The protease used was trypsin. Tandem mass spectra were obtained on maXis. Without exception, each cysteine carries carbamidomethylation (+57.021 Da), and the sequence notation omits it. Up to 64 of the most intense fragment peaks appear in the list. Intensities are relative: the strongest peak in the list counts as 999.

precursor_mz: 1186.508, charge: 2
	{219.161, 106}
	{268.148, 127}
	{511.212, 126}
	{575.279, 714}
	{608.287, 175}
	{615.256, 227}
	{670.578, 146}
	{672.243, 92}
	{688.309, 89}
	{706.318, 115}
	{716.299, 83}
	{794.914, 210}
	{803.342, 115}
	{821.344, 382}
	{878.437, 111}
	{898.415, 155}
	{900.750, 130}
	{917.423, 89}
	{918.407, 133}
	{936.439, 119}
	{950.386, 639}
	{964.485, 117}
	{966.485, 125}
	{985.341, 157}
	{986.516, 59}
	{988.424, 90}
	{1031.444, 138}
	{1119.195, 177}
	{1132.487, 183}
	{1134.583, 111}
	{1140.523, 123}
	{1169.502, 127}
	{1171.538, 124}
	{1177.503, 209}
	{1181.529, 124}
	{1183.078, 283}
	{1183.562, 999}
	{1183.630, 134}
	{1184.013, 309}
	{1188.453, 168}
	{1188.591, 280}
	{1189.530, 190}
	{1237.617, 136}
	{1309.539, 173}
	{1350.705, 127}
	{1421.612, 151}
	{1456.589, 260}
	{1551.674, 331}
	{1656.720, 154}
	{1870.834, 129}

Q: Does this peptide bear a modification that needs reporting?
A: Yes, record deamidation on N14.

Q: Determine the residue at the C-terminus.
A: Lysine [K].

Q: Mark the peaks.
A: 575.279 is y5; 706.318 is y6 +M; 821.344 is y7 +N[Deamidated]; 950.386 is y8 +E; 1456.589 is y12; 1656.720 is y14 +SL; 1870.834 is y16 +LT; 615.256 is b5; 716.299 is b6 +T; 803.342 is b7 +S; 1031.444 is b9 +LD; 1309.539 is b11 +DY; 1551.674 is b13 +IE; 688.309 is y6-H2O; 898.415 is b8-H2O; 1177.503 is prec-H2O²⁺

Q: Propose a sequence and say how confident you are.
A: NEEELTSLDDYIEN[Deamidated]MGENQK [0.99]

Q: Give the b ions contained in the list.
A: b5, b6, b7, b9, b11 and b13.

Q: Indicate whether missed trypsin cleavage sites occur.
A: Missed cleavages: none.

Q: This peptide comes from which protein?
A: Heat shock protein 90-5, chloroplastic (HSP90-5, Q9SIF2), residues 513 to 532; number of other genes with the same peptide: 2.

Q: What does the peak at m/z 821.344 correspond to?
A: The signal at m/z 821.344 corresponds to y7, namely the last 7 residues (NMGENQK), charge 1+.